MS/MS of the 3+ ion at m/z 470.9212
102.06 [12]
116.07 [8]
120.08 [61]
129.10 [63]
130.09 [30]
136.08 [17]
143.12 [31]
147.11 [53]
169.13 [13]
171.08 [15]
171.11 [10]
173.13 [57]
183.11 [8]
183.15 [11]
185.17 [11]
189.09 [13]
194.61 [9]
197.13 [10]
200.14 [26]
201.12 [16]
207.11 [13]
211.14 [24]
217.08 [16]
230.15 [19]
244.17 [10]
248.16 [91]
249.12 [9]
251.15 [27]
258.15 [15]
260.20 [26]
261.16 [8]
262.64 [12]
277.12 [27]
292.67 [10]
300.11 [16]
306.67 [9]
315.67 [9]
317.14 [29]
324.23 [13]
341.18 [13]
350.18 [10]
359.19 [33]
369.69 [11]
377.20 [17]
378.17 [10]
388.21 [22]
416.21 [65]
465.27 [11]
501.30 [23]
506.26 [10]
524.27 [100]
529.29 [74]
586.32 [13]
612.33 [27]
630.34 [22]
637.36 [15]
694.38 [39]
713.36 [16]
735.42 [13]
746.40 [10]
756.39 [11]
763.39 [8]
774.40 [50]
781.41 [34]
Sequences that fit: {"C(cam)RVLTSGIFETK": "secure, 99%"}
PTMs: carbamidomethylation on C1
Calculated mass: 1409.7337 Da
Organism: Homo sapiens
Precursor neutral mass: 1409.742 Da
Order taken from the database: C1-R2
Peak identities: imm(E) 102.06; y2-NH3^2+ 116.07; imm(F) 120.08; y1-H2O 129.10; y1-NH3 130.09; int(GI-CO) 143.12; y1 147.11; int(TS-H2O) 171.08; int(GI) 171.11; int(TS) 189.09; y2-H2O 230.15; y2 248.16; int(FE-CO) 249.12; int(SGI) 258.15; int(IF) 261.16; y4^2+ 262.64; int(FE) 277.12; b2-NH3 300.11; b5-H2O^2+ 306.67; b5^2+ 315.67; b2 317.14; b6-H2O^2+ 350.18; b6^2+ 359.19; y3 377.20; int(FET) 378.17; a3 388.21; b3 416.21; a4 501.30; y4-H2O 506.26; y4 524.27; b4 529.29; b5-H2O 612.33; b5 630.34; y5 637.36; y6 694.38; a7 746.40; b7-H2O 756.39; b7 774.40; y7 781.41

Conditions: Material from Homo sapiens was analysed. Conditions of this sample: material: colorectal tissue, microdissected cells (FFPE); clinical group: cancer. The proteins had been digested by trypsin. The fragmentation method was HCD.